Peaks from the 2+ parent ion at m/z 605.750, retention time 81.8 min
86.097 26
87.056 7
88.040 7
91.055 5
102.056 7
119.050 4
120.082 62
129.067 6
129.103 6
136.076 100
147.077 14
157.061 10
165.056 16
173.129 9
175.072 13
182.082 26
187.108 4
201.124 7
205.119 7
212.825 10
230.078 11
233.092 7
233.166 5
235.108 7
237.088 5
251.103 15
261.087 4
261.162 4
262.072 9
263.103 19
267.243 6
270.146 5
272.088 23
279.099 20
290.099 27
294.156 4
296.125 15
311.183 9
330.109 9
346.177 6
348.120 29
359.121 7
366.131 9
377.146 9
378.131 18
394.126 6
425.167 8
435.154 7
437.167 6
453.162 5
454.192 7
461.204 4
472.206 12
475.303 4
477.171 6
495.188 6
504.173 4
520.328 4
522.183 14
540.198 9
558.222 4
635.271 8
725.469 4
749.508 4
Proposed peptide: SSDYSIFDNY (high, 99%)
PTMs: none
Cleavages seen: 7 of 9
Taxon: Homo sapiens
Measured neutral mass: 1209.485 Da
Stretches of unproven order: F7-D8
Peak identities:
86.097 26 Imm-L/I
87.056 7 Imm-N
88.040 7 Imm-D
91.055 5 ?
102.056 7 ?
119.050 4 ?
120.082 62 Imm-F
129.067 6 ?
129.103 6 ?
136.076 100 Imm-Y
147.077 14 a2
157.061 10 b2-H2O
165.056 16 ?
173.129 9 internal SI-CO
175.072 13 b2
182.082 26 y1
187.108 4 ?
201.124 7 internal SI
205.119 7 ?
212.825 10 ?
230.078 11 internal DN
233.092 7 internal YS-H2O
233.166 5 internal IF-CO
235.108 7 internal FD-CO
237.088 5 ?
251.103 15 internal YS
261.087 4 ?
261.162 4 internal IF
262.072 9 ?
263.103 19 internal FD
267.243 6 ?
270.146 5 ?
272.088 23 b3-H2O
279.099 20 y2-NH3
290.099 27 b3
294.156 4 ?
296.125 15 y2
311.183 9 ?
330.109 9 ?
346.177 6 ?
348.120 29 internal SDY-H2O
359.121 7 ?
366.131 9 internal SDY
377.146 9 internal FDN
378.131 18 ?
394.126 6 y3-NH3
425.167 8 a4
435.154 7 b4-H2O
437.167 6 ?
453.162 5 b4
454.192 7 ?
461.204 4 ?
472.206 12 ?
475.303 4 ?
477.171 6 ?
495.188 6 ?
504.173 4 ?
520.328 4 ?
522.183 14 b5-H2O
540.198 9 b5
558.222 4 y4
635.271 8 b6-H2O
725.469 4 ?
749.508 4 ?

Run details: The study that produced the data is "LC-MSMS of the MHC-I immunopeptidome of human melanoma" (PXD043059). The sample material stems from Homo sapiens. Digestion protocol: none (no protease). For these measurements the instrument was orbitrap.